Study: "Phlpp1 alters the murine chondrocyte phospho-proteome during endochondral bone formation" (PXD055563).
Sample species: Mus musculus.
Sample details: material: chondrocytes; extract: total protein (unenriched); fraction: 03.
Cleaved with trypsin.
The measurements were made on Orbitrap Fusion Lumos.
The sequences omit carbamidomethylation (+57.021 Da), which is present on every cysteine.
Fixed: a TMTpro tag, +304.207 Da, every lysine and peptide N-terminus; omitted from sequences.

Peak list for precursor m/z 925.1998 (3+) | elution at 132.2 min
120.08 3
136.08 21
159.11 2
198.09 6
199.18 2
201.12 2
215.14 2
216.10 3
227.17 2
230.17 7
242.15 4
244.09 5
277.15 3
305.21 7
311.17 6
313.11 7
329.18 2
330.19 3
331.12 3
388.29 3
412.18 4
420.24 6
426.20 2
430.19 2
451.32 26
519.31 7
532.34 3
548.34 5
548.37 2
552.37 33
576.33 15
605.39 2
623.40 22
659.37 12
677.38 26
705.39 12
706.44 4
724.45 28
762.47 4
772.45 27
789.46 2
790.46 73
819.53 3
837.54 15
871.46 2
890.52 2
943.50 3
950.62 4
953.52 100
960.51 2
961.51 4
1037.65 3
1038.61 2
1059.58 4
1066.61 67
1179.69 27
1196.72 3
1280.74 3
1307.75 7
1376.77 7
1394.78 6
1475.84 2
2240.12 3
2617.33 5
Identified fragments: 451.32 = y1+ +K; 552.37 = y2+ +T; 623.40 = y3+ +A; 724.45 = y4+ +T; 837.54 = y5+ +L; 950.62 = y6+ +L; 1037.65 = y7+ +S; 1280.74 = y9+ +DQ; 420.24 = b1+ +D; 576.33 = b3+ +GV; 677.38 = b4+ +T; 790.46 = b5+ +L; 953.52 = b6+ +Y; 1066.61 = b7+ +L; 1179.69 = b8+ +L; 1307.75 = b9+ +Q; 1394.78 = b10+ +S; 605.39 = y3-H2O+; 706.44 = y4-H2O+; 819.53 = y5-H2O+; 659.37 = b4-H2O+; 772.45 = b5-H2O+; 1376.77 = b10-H2O+; 1475.84 = b11-H2O+; 548.34 = a3+; 762.47 = a5+; 1038.61 = a7+; 198.09 = int(QS-H2O); 199.18 = int(LL-CO); 201.12 = int(VT); 215.14 = int(TL); 216.10 = int(QS); 227.17 = int(LL); 242.15 = int(LQ); 244.09 = int(DQ); 277.15 = int(LY); 311.17 = int(LQS-H2O); 313.11 = int(DQS-H2O); 329.18 = int(LQS); 331.12 = int(DQS); 430.19 = int(QSVD); 136.08 = imm. Y; 305.21 = cleaved tag
Top hit: DGVTLYLLQSVDQSLLTATK
Estimated probability: 0.98
Molecular formula: C112[13C]14H211N25[15N]4O39 | Explained intensity: 89% | Bond coverage: 17 of 19 | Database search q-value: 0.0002 | From protein: Structural maintenance of chromosomes flexible hinge domain-containing protein 1 (Smchd1, Q6P5D8) | Taxon: Mus musculus